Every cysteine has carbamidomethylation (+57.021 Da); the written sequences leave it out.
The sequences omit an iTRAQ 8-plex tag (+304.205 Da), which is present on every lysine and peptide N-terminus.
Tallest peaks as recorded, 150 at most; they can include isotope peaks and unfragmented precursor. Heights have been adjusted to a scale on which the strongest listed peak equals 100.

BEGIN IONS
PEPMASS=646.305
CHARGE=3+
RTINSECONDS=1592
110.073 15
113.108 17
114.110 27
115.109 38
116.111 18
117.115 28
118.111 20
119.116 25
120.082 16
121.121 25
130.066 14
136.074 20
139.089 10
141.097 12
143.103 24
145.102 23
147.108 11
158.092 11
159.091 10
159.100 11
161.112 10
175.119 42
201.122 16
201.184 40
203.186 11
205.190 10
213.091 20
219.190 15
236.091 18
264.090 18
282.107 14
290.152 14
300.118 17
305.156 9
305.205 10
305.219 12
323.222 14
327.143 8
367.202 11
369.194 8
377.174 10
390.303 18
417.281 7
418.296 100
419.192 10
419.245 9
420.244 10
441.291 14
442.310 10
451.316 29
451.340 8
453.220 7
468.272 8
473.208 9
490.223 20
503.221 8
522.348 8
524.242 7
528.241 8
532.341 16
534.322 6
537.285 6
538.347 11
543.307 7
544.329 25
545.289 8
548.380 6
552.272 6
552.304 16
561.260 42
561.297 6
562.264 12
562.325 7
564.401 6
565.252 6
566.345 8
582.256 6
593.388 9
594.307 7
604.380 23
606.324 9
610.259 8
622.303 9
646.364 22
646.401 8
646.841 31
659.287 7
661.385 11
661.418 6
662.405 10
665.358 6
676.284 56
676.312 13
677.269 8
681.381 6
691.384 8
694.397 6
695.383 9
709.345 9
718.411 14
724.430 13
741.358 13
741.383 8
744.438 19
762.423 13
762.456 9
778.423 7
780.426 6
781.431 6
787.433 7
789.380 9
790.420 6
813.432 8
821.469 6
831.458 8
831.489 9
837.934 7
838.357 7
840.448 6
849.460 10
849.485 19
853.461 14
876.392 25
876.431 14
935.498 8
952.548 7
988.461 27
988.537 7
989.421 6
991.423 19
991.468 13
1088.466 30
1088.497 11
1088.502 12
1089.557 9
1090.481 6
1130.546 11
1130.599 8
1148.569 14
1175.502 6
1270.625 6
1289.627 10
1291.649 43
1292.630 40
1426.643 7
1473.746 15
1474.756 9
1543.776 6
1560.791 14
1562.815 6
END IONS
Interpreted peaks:
175.119 → y1 +R
419.192 → y3 +ED
490.223 → y4 +A
561.260 → y5 +A
676.284 → y6 +D
789.380 → y7 +I
876.392 → y8 +S
991.423 → y9 +D
1088.497 → y10 +P
1175.502 → y11 +S
418.296 → b1 +I
604.380 → b2 +W
661.385 → b3 +G
762.456 → b4 +T
849.485 → b5 +S
1148.569 → b8 +PDS
158.092 → y1-NH3
473.208 → y4-NH3
744.438 → b4-H2O
831.458 → b5-H2O
1130.599 → b8-H2O
390.303 → a1
282.107 → int(SPD-H2O)
300.118 → int(SPD)
159.091 → imm W
113.108 → reporter
114.110 → reporter
115.109 → reporter
116.111 → reporter
117.115 → reporter
118.111 → reporter
119.116 → reporter
121.121 → reporter
562.264 → y5 M+1
Proposed peptide: IWGTSPDSIDAAEDR, secure, 99%
Modifications: only the fixed ones
Formula: C76[13C]7H129N22[15N]O30
Calculated mass: 1935.9481 Da
Share of listed intensity explained: 35%
Backbone bonds with an ion: 13 of 14
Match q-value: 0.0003
Stretches of unproven order: E13-D14

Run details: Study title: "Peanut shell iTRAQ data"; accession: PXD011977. Origin (species): Arachis hypogaea. Experimental condition: run type: fraction series; material: shell; extract: high-pH reversed-phase peptide fraction; itraq channels: mixed treatment conditions. Cleaved with trypsin. Spectra were acquired on TripleTOF 5600.